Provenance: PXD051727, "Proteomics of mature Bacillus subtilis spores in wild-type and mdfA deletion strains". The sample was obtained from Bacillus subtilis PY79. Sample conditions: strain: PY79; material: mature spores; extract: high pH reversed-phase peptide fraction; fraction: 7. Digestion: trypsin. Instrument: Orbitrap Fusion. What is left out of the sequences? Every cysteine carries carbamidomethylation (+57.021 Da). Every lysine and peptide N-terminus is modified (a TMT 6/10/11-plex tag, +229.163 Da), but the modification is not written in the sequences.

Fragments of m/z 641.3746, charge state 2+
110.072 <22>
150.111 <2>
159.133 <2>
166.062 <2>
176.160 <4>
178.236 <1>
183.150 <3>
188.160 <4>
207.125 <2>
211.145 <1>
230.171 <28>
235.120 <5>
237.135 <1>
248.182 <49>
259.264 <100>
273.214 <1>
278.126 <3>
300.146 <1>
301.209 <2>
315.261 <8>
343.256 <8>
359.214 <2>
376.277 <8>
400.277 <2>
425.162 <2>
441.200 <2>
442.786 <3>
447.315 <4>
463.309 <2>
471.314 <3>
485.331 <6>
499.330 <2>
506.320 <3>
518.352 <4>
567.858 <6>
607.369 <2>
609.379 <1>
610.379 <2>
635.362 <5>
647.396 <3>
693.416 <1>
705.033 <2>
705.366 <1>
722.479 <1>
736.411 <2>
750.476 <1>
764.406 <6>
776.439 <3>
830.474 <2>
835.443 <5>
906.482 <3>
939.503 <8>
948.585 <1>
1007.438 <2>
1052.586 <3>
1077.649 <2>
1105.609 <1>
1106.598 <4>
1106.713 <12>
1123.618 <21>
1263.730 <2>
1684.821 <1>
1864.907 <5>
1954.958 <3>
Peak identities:
230.171  whole tag
315.261  a1
343.256  b1
376.277  y1
447.315  y2
506.320  b2
518.352  y3
607.369  a3
635.362  b3
647.396  y4
736.411  a4
764.406  b4
776.439  y5
835.443  b5
906.482  b6
939.503  y6
Putative IDs:
* LYEEAAK | 99%
Chemical formula: C53[13C]8H98N10[15N]2O17
Precursor mass error: -2.8 ppm
Matched intensity: 25%
Bond coverage: 6 of 6
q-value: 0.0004
Precursor neutral mass: 1280.735 Da
Order not shown by the fragments: none